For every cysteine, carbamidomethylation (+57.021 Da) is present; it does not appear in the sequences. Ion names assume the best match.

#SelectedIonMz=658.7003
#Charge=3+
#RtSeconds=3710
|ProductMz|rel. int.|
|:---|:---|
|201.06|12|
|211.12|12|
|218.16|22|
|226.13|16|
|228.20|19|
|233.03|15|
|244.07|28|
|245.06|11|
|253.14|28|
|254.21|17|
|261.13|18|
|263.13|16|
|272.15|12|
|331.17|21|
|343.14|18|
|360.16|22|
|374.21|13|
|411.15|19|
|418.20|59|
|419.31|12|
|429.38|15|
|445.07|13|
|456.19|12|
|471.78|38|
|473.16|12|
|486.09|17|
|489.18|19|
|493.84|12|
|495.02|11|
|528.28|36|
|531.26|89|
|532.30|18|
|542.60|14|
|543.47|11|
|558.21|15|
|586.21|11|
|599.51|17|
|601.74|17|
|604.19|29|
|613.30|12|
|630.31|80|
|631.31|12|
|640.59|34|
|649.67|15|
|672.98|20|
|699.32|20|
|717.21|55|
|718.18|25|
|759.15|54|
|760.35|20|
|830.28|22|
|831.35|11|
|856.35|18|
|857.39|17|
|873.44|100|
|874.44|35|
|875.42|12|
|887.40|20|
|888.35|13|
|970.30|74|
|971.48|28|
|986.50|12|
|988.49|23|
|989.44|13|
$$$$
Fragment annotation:
m/z 873.44: y8
m/z 531.26: y5
m/z 630.31: y6
m/z 418.20: y4
m/z 717.21: b6
m/z 874.44: y8 M+1
m/z 718.18: b6 M+1
m/z 988.49: b9
m/z 830.28: b7
m/z 218.16: y2
m/z 331.17: y3
m/z 672.98: b12 2+
m/z 887.40: b8
m/z 532.30: y5 M+1
m/z 888.35: b8 M+1
m/z 989.44: b9 M+1
m/z 374.21: b3
m/z 211.12: b2
m/z 419.31: y4 M+1
m/z 473.16: b4
m/z 613.30: y6-NH3
m/z 201.06: y2-NH3
m/z 986.50: y9
m/z 631.31: y6 M+1
m/z 493.84: y9 2+
m/z 831.35: b7 M+1
Peptide candidates:
  IPYVEDIGTINEVISLAK (near certain)
Modifications: none
Formula: C90H148N20O29
Precursor error: +3.5 ppm
Intensity explained: 48%
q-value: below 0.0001
Protein: Putative pyruvate, phosphate dikinase regulatory protein (yqfL, P54470)
Protein positions: 40-57
Protein's organism: Bacillus subtilis
Observed mass: 1973.079 Da
Order not fixed by the main ion series: I1-P2, E5-D6, N11-E12, A17-K18

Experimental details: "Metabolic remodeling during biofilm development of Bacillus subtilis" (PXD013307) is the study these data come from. The biological source of the sample is Bacillus subtilis subsp. subtilis NCIB 3610 = ATCC 6051 = DSM 10. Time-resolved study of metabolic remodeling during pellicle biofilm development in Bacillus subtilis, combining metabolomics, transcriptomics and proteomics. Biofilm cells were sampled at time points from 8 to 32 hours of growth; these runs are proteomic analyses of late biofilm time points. Sample details: strain: NCIB 3610; material: pellicle biofilm cells; time: 32 h. Digestion enzyme: trypsin. The technique used to fragment the peptides was HCD. Expect fragment mass errors of up to 0.5 m/z.